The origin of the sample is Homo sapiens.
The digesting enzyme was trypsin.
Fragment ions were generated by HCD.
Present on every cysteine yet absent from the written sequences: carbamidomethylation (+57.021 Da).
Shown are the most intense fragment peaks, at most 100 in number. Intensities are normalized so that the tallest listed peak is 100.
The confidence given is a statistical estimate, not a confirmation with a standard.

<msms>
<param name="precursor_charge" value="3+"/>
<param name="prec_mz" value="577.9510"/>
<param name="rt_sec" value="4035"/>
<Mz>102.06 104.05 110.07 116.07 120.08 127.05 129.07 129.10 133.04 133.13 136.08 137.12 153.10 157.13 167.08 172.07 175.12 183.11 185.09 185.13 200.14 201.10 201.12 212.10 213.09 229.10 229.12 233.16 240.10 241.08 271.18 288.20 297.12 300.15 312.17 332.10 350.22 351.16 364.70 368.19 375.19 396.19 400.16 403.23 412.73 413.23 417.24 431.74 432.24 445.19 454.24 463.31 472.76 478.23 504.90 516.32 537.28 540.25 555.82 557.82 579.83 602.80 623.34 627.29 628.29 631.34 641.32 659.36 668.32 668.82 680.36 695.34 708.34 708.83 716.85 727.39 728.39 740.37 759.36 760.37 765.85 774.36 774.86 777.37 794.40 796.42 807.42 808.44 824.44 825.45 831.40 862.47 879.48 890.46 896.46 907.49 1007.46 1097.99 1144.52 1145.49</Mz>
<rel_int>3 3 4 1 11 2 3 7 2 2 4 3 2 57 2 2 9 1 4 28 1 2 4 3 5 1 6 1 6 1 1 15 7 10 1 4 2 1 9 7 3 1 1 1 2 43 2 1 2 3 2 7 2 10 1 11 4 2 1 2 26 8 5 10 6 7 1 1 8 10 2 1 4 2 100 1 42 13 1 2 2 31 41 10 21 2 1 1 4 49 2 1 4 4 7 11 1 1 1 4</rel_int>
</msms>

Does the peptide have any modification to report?
The answer is no.

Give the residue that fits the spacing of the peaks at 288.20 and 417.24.
Gap of 129.04 observed, consistent with residue mass 129.04 for glutamate (E).

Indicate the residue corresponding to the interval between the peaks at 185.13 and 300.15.
The spacing comes out at 115.02. That corresponds to aspartate (D), residue mass 115.03.

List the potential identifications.
ALDPMMEREIEELR
ID confidence: 99%

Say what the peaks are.
175.12,y(1)
288.20,y(2)
417.24,y(3)
472.76,y(7)++
537.28,y(8)++
602.80,y(9)++
668.32,y(10)++
716.85,y(11)++
478.23,y(11)+++
774.36,y(12)++
185.13,b(2)
300.15,b(3)
271.18,y(2)-NH3
708.34,y(11)-NH3++
157.13,a(2)
102.06,Imm-E
104.05,Imm-M
668.82,y(10)++ isotope
774.86,y(12)++ isotope